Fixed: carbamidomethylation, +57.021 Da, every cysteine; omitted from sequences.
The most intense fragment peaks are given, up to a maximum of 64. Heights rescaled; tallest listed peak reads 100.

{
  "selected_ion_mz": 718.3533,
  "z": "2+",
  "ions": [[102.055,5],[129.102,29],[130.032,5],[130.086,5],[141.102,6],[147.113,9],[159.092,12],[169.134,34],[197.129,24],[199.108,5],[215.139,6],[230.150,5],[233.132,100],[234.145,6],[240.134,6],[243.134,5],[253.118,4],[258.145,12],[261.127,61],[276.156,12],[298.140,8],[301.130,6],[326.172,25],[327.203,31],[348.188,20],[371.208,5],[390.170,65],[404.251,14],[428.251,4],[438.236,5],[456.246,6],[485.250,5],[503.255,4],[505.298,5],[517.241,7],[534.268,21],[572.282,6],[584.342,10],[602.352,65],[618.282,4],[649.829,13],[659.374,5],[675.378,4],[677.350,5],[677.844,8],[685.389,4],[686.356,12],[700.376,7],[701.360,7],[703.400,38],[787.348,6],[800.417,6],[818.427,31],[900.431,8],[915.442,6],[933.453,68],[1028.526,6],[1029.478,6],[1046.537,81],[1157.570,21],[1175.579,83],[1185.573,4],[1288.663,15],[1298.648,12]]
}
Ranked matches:
1. M(+15.99)IELEGN(+0.98)LKDEK, near certain
Modifications: oxidation on M1 and deamidation on N7
Chemical formula: C60H102N14O24S
Bond coverage: 6 of 11
Precursor neutral mass: 1434.692 Da
Fragment ions:
ion	m/z
a2	233.132
y10	1175.579
y9	1046.537
y8	933.453
b3	390.170
b2	261.127
y1-H2O	129.102
b3-CH4SO	326.172
b2-CH4SO	197.129
y10-H2O	1157.570
y11	1288.663
y2-H2O	258.145
y2	276.156
precursor-CH4SO^2	686.356
y1	147.113
int(IE-CO)	215.139
y8-H2O	915.442
imm E	102.055
y1-NH3	130.086
int(IE)	243.134
b4	503.255

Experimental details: Sample from Borreliella burgdorferi. Experimental condition: run type: fraction series; strain: B31-5A4; extract: total proteome, high pH reversed-phase fractionation; fraction: fraction 7.